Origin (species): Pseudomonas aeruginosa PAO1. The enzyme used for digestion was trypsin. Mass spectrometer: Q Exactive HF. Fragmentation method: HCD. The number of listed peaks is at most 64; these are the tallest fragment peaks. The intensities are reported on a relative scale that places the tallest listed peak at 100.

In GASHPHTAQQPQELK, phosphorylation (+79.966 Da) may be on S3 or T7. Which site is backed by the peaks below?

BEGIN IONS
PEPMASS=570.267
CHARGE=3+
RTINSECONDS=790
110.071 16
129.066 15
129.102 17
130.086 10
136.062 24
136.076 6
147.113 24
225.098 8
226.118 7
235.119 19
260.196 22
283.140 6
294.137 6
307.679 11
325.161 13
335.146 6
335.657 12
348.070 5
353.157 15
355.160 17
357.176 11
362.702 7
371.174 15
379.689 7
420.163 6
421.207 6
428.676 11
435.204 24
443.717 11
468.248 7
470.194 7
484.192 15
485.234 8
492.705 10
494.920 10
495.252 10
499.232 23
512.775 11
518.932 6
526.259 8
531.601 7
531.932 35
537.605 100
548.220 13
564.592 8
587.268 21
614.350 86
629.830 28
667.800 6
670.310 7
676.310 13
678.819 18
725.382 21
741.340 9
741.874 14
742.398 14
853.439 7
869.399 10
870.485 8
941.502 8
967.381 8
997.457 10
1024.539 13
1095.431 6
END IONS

ion(s): b4 at 353.157, b6 at 587.268 and y11 2+ at 678.819 | fits: T7 | does not fit: S3. The modification is assigned to T7: GASHPHT[Phospho]AQQPQELK.

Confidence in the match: 99%
Annotation: 147.113 y1, 260.196 y2, 614.350 y5, 307.679 y5 2+, 941.502 y8, 678.819 y11 2+, 129.066 b2, 353.157 b4, 587.268 b6, 294.137 b6 2+, 420.163 b8 2+, 967.381 b9, 484.192 b9 2+, 1095.431 b10, 548.220 b10 2+, 129.102 y1-H2O, 130.086 y1-NH3, 725.382 y6-NH3, 362.702 y6-H2O 2+, 853.439 y7-NH3, 1024.539 y9-H3PO4, 512.775 y9-H3PO4 2+, 629.830 y11-H3PO4 2+, 741.874 y13-H3PO4 2+, 335.146 b4-H2O, 670.310 b7-H3PO4, 335.657 b7-H3PO4 2+, 741.340 b8-H3PO4, 371.174 b8-H3PO4 2+, 869.399 b9-H3PO4, 435.204 b9-H3PO4 2+, 997.457 b10-H3PO4, 499.232 b10-H3PO4 2+, 676.310 b13-H3PO4 2+, 325.161 a4, 537.605 precursor-H3PO4 3+, 564.592 precursor-NH3 3+, 225.098 int. SH, 226.118 int. QP, 235.119 int. HP, 355.160 int. PQE, 468.248 int. PQEL, 110.071 imm. H